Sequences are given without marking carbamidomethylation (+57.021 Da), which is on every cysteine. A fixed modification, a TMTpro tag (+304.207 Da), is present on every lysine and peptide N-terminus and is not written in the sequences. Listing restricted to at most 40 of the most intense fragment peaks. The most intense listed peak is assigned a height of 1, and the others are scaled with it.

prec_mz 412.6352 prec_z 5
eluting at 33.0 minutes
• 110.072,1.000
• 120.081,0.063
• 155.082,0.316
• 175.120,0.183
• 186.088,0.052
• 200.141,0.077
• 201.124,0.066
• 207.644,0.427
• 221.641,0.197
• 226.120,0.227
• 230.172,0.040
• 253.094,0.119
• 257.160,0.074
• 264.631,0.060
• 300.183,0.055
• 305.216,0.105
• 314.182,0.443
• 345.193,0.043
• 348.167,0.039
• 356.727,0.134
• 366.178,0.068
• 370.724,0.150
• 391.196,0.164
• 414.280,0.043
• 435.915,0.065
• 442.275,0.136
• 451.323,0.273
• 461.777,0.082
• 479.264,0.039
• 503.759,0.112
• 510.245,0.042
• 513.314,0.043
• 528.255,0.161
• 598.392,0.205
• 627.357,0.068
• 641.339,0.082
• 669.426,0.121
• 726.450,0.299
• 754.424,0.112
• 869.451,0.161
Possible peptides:
1. HANIVTLHDLIHTDR, probability 99%
Chemical formula: C84[13C]7H148N26[15N]2O26 | Calculated monoisotopic mass: 2058.1295 Da | Error: +4.9 ppm | Bonds covered: 11 of 14 | Residues whose order the peaks leave open: V5-L7, T13-D14
Assignments: 175.120 y1 | 391.196 y3 | 528.255 y4 | 264.631 y4++ | 641.339 y5 | 754.424 y6 | 869.451 y7 | 503.759 y8++ | 442.275 b1 | 221.641 b1++ | 513.314 b2 | 257.160 b2++ | 627.357 b3 | 314.182 b3++ | 370.724 b4++ | 435.915 b9+++ | 510.245 y4-H2O | 461.777 b6-H2O++ | 414.280 a1 | 186.088 internal AN | 201.124 internal VT | 253.094 internal HD | 366.178 internal LHD | 479.264 internal LHDL | 110.072 H immonium | 305.216 tag ion

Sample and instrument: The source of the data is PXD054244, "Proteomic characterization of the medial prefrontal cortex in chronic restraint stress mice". The sample is from Mus musculus. Recorded for this sample: material: medial prefrontal cortex. Proteins were cut into peptides with trypsin. The measurements were made on Orbitrap Fusion Lumos.